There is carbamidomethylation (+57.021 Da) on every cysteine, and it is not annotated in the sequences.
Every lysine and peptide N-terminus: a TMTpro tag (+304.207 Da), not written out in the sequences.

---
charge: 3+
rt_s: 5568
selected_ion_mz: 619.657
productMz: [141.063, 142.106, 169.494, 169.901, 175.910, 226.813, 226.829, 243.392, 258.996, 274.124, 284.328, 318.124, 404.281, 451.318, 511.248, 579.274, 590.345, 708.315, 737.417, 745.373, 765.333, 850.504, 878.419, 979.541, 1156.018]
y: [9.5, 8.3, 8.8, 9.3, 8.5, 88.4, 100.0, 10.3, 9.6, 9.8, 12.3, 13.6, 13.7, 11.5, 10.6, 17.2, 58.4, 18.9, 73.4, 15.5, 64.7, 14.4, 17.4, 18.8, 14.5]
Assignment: VADFLELGELMCR (confidence 50%) or VADFIELGELMCR (confidence 50%)
These differ only by I and L, which have the same mass.
Observed mass: 1855.949 Da
Ion assignments for the leading candidate: b4+ at 737.417, y6+ at 765.333, b3+ at 590.345, y5+ at 708.315, b6+ at 979.541, y7+ at 878.419, y4+ at 579.274, b5+ at 850.504, b1+ at 404.281, y2-NH3+ at 318.124

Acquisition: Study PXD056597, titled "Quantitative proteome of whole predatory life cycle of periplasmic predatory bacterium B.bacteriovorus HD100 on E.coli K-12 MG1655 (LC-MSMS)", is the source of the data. The biological source of the sample is Bdellovibrio bacteriovorus HD100. The study measures the proteome of the predatory bacterium Bdellovibrio bacteriovorus HD100 across its whole predatory life cycle on Escherichia coli K-12 MG1655 prey, sampling from 15 min to 7 h after mixing, plus attack-phase predator and prey-only controls. Each biological replicate (five in total) was TMTpro 18-plex labelled with a pooled reference, then fractionated at high pH before LC-MS/MS. Conditions of this sample: strain: HD100 and K-12 MG1655; material: cell pellet; genotype: wild type; medium: Ca/HEPES buffer. The enzyme used for digestion was trypsin. Recorded on Orbitrap Fusion Lumos.